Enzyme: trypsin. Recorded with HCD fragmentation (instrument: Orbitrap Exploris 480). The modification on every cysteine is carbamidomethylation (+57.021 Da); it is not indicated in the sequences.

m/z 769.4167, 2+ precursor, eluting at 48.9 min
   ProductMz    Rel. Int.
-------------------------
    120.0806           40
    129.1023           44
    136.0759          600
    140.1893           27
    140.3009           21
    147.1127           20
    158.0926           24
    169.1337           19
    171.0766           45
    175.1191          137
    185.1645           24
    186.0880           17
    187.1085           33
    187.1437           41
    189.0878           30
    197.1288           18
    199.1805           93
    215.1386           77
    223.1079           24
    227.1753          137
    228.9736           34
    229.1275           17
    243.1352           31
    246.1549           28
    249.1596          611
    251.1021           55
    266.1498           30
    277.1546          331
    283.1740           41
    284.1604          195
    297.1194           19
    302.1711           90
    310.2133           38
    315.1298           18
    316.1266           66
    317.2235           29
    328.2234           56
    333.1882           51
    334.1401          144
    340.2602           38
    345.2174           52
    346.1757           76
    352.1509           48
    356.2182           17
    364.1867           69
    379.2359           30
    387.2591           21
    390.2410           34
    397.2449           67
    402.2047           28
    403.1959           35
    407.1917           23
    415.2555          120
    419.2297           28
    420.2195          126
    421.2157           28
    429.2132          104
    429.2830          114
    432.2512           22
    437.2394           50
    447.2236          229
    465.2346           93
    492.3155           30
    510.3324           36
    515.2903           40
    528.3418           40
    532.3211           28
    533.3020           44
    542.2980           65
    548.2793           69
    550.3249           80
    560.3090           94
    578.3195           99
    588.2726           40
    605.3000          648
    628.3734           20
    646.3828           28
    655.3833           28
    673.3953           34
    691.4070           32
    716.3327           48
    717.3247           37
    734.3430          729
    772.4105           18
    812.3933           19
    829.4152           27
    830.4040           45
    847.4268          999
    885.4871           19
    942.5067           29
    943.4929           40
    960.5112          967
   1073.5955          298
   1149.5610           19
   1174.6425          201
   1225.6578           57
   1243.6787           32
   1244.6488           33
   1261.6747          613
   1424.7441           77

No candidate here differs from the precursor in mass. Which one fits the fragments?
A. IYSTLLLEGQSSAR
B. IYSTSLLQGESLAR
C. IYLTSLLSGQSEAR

A, IYSTLLLEGQSSAR. Series b and y, matched ions: 18 for A, 10 for B and 11 for C.

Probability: 99%
Peaks accounted for: 136.08 imm Y, 158.09 y1-NH3, 171.08 internal-ST-H2O, 175.12 y1, 186.09 internal-GQ, 187.14 internal-TL-CO, 189.09 internal-ST, 197.13 internal-TL-H2O, 199.18 internal-LL-CO, 215.14 internal-TL, 223.11 internal-YS-CO, 227.18 internal-LL, 229.13 y2-NH3, 243.14 internal-LE, 246.15 y2, 249.16 a2, 251.10 internal-YS, 277.15 b2, 284.16 internal-STL-H2O, 297.12 internal-EGQ-H2O, 302.17 internal-STL, 310.21 internal-TLL-H2O, 315.13 internal-EGQ, 328.22 internal-TLL, 333.19 y3, 334.14 internal-YST-H2O, 340.26 internal-LLL, 346.18 b3-H2O, 352.15 internal-YST, 356.22 internal-LLE, 364.19 b3, 403.20 y4-NH3, 415.26 internal-STLL, 420.22 y4, 437.24 a4, 447.22 b4-H2O, 465.23 b4, 548.28 y5, 550.32 a5, 560.31 b5-H2O, 578.32 b5, 588.27 y6-NH3, 605.30 y6, 673.40 b6-H2O, 691.41 b6, 716.33 y7-H2O, 734.34 y7, 829.42 y8-H2O, 830.40 y8-NH3, 847.43 y8, 942.51 y9-H2O, 943.49 y9-NH3, 960.51 y9, 1073.60 y10, 1174.64 y11, 1244.65 y12-NH3, 1261.67 y12, 1424.74 y13